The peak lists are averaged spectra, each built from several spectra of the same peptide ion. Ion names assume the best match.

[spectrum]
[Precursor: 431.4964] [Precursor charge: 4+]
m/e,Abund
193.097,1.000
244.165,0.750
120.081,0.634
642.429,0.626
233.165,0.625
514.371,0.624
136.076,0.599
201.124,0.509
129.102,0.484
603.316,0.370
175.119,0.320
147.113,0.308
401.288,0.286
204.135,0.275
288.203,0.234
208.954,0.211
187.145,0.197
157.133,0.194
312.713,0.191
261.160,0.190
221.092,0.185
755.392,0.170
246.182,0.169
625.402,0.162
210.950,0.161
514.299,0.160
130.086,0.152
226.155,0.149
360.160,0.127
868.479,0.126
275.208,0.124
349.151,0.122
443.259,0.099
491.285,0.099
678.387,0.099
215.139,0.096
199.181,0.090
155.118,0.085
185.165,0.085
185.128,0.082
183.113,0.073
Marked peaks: y_1-H2O at 129.102 | y_1-NH3 at 130.086 | immonium Y at 136.076 | y_1 at 147.113 | y_2 at 275.208 | b_4 at 443.259 | y_4 at 491.285 | b_5 at 514.299 | y_6 at 755.392 | y_7 at 868.479
ID: KVSQALDILTYTN[Deamidated]KK
ID confidence: very high
Modified residues: deamidation on N13
Calculated monoisotopic mass: 1721.9564 Da
Intensity explained: 21%
Backbone bonds with an ion: 7 of 14
Source protein: Large ribosomal subunit protein uL22 (rplV, P61175)
Residues: 28-42
Species: Escherichia coli

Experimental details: Source organism: Escherichia coli. Fragment ions were generated by HCD.